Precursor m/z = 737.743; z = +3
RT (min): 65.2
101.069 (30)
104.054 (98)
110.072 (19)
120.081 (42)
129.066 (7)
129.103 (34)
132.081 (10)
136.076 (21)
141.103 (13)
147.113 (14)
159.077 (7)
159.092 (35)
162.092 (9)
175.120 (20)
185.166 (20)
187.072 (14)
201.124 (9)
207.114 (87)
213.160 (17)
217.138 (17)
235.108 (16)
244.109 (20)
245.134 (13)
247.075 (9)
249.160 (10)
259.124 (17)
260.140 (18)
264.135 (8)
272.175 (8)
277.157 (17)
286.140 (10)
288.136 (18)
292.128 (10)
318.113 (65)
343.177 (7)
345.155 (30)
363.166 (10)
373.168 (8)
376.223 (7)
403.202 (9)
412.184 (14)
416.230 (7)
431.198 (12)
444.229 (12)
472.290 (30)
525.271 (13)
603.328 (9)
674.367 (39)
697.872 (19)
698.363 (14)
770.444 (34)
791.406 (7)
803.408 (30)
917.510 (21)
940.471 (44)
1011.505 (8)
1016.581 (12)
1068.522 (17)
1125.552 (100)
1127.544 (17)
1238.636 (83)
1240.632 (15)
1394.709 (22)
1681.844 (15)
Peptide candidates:
- SFQYIVITDKVFPAENIVK, 90%
Molecular formula: C105H163N23O29
Theoretical neutral mass: 2210.1987 Da
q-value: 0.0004
Measured neutral mass: 2210.207 Da
Stretches of unproven order: S1-F2, Y4-K10, P13-V18
Explained peaks: 147.11 is y1; 770.44 is y7; 917.51 is y8; 1016.58 is y9; 235.11 is b2; 363.17 is b3; 129.10 is y1-H2O; 345.16 is b3-H2O; 207.11 is a2; 376.22 is YIV internal; 412.18 is PAEN internal; 525.27 is PAENI internal; 120.08 is imm. F; 136.08 is imm. Y
Likely interfering peptide: ADMLVTWGVLGGAHEAMPTVR, 3+, precursor 737.71. Ions: 175.12 is y1; 187.07 is b2; 318.11 is b3; 431.20 is b4; 472.29 is y4; 603.33 is y5; 674.37 is y6; 803.41 is y7; 940.47 is y8; 1011.51 is y9; 1068.52 is y10; 1125.55 is y11; 1238.64 is y12; 1681.84 is y16

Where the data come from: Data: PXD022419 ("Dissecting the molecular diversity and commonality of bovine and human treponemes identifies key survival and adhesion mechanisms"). The sample: material: cell pellet. Enzymatic digestion was performed using trypsin. These spectra were measured on Q Exactive.